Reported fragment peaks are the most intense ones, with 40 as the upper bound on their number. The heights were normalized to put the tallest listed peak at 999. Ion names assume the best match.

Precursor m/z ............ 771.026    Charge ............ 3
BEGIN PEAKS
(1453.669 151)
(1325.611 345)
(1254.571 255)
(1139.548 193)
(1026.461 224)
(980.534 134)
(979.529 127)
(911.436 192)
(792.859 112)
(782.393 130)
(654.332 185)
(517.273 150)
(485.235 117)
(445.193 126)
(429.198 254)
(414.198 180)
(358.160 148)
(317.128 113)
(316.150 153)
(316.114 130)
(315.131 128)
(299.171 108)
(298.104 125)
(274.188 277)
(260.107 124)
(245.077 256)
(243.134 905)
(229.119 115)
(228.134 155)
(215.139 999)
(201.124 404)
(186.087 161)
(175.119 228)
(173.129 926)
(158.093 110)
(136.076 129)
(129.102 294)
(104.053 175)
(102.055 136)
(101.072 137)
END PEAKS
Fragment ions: y1 +R at 175.119 | y2 +V at 274.188 | y4 +NE at 517.273 | y5 +H at 654.332 | y6 +Q at 782.393 | y7 +E at 911.436 | y8 +D at 1026.461 | y9 +L at 1139.548 | y10 +D at 1254.571 | y11 +A at 1325.611 | y12 +Q at 1453.669 | y13++ +M at 792.859 | b2 +LE at 243.134 | b4 +AD at 429.198 | y1-NH3 at 158.093 | a2 at 215.139 | internal-NA at 186.087 | internal-DI-CO at 201.124 | internal-IN at 228.134 | internal-DI at 229.119 | internal-DE at 245.077 | internal-MQ at 260.107 | internal-EAD-H2O at 298.104 | internal-INA at 299.171 | internal-QAD at 315.131 | internal-EAD at 316.114 | internal-NAM at 317.128 | internal-LDE at 358.160 | internal-ADIN at 414.198 | imm. Q at 101.072 | imm. E at 102.055 | imm. M at 104.053
Putative peptide: LEADINAMQADLDEQHNEVR
Certainty: firm
Chemical formula: C94H151N29O37S
Theoretical neutral mass: 2310.0546 Da
Matched intensity: 78%
Backbone bonds with an ion: 14 of 19

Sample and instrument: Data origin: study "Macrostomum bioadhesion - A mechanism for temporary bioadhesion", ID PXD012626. Species sampled: Macrostomum lignano. Sample details: strain: DV1; material: tail tissue; extract: deglycosylated. Digestion: trypsin. Acquired on Q Exactive with HCD.